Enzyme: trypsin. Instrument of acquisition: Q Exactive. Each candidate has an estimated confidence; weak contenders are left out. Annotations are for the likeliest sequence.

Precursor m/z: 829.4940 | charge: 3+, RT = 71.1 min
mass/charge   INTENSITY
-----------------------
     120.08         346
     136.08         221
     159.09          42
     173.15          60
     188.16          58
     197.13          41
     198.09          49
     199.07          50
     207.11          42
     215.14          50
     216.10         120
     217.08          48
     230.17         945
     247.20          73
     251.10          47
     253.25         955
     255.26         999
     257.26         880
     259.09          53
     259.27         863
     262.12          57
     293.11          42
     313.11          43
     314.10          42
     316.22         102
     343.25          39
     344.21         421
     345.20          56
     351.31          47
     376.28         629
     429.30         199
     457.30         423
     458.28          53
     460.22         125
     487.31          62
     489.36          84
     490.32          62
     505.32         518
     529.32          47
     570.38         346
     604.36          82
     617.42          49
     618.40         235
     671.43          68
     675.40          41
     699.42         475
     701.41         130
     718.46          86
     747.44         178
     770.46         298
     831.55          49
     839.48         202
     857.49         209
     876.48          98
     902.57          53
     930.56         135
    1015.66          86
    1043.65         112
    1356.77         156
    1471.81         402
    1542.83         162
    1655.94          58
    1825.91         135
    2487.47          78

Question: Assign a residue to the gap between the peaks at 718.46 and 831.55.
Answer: The peaks are 113.09 apart, matching leucine or isoleucine (L/I) with residue mass 113.08.

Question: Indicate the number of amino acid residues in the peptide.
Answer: 16 residues in total.

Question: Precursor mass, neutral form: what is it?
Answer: 2485.460 Da; that is (m/z − 1.00728) times 3.

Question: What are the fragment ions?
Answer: 376.28 y1 +K(+229.16); 489.36 y2 +I; 617.42 y3 +Q; 718.46 y4 +T; 831.55 y5 +L; 1015.66 y7 +AL; 345.20 b1 +(+229.16)-D; 460.22 b2 +D; 930.56 b4 +LK(+229.16); 1043.65 b5 +L; 1356.77 b8 +PTD; 1471.81 b9 +D; 1542.83 b10 +A; 1655.94 b11 +L; 876.48 b12-NH3^2+; 902.57 a4; 230.17 intact tag

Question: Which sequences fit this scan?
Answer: (+229.16)-DDLK(+229.16)LPTDDALLTQIK(+229.16)
Reliability: 99%

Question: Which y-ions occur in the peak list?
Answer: y1, y2, y3, y4, y5 and y7.

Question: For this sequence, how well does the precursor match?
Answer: Theory gives m/z 829.4943; the error is then -0.4 ppm.

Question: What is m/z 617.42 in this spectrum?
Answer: The identity of the m/z 617.42 peak is y3: the last 3 residues (QIK), charge 1+.